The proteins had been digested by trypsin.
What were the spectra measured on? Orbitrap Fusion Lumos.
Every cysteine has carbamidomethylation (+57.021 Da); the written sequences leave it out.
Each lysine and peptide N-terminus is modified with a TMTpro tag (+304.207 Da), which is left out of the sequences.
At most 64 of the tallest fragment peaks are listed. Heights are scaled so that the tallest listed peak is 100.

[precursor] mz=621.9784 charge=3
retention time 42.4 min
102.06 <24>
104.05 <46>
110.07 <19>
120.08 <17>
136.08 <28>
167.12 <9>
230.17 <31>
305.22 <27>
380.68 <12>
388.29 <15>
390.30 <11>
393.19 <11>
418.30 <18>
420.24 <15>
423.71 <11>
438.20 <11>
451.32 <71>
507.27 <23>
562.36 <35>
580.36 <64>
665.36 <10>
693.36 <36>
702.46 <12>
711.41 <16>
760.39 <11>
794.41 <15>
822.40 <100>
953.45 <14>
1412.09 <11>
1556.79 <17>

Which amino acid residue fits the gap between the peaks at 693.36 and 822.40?
The residue matching the gap of 129.04 is glutamate (E), residue mass 129.04.

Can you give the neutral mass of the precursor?
Mass (neutral) 1862.913 Da, computed as (m/z − 1.00728) × 3.

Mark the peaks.
- y1 +K, 451.32
- y2 +E, 580.36
- y3 +M, 711.41
- b1 +D, 420.24
- b2 +S, 507.27
- b3 +W, 693.36
- b4 +E, 822.40
- b5 +M, 953.45
- y2-18, 562.36
- a3, 665.36
- a4, 794.41
- E immonium, 102.06
- M immonium, 104.05
- whole tag, 305.22

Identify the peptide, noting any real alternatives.
1) DSWEMEAMEK	0.99